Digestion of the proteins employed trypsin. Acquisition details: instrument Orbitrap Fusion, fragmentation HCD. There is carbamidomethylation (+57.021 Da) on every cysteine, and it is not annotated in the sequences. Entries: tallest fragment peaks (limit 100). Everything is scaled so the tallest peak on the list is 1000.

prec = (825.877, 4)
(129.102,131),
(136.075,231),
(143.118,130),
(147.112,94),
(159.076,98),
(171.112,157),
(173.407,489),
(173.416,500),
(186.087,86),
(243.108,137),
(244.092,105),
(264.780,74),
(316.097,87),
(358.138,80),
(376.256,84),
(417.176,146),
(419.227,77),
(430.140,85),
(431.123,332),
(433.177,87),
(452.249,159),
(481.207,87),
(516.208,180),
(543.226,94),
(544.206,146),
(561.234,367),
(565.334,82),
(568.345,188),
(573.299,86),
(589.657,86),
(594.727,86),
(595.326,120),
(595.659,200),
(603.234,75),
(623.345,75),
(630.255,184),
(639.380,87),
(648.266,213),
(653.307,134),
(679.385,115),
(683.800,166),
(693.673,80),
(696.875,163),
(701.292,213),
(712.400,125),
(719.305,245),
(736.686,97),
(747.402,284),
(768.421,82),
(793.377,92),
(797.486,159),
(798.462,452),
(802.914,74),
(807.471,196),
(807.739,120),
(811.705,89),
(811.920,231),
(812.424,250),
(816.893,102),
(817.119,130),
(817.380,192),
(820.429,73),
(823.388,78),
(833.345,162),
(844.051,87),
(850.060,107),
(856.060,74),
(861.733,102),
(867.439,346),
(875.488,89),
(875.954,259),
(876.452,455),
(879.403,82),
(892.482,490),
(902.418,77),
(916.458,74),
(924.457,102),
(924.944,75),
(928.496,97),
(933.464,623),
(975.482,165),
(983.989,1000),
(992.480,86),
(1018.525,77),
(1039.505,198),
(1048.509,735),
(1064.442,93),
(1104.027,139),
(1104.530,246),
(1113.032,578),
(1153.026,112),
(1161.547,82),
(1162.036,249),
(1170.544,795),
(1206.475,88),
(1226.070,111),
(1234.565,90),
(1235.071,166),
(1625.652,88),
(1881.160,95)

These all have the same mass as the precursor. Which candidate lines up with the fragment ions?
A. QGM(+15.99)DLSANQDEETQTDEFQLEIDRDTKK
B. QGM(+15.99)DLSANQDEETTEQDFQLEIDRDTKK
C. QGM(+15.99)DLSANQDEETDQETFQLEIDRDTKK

Best fit: C

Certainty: 99%
Interpreted peaks: 129.102 = y1-H2O; 147.112 = y1; 159.076 = int SA; 186.087 = b2; 243.108 = int NQ; 244.092 = int QD; 316.097 = b3-NH3; 358.138 = int NQD; 376.256 = y3; 430.140 = b4-H2O; 431.123 = b4-NH3; 433.177 = int GM(+15.99)DL; 543.226 = b5-H2O; 544.206 = b5-NH3; 561.234 = b5; 623.345 = y10++; 630.255 = b6-H2O; 648.266 = b6; 696.875 = y11++; 701.292 = b7-H2O; 719.305 = b7; 747.402 = y12++; 802.914 = y13-H2O++; 811.920 = y13++; 812.424 = y13++ iso1; 823.388 = y20+++; 833.345 = b8; 867.439 = y14-NH3++; 875.488 = y7; 875.954 = y14++; 876.452 = y14++ iso1; 924.457 = y15-H2O++; 924.944 = y15-NH3++; 933.464 = y15++; 975.482 = y16-NH3++; 983.989 = y16++; 1039.505 = y17-H2O++; 1048.509 = y17++; 1104.027 = y18-H2O++; 1104.530 = y18-NH3++; 1113.032 = y18++; 1161.547 = y19-H2O++; 1162.036 = y19-NH3++; 1170.544 = y19++; 1226.070 = y20-NH3++; 1234.565 = y20++; 1235.071 = y20++ iso1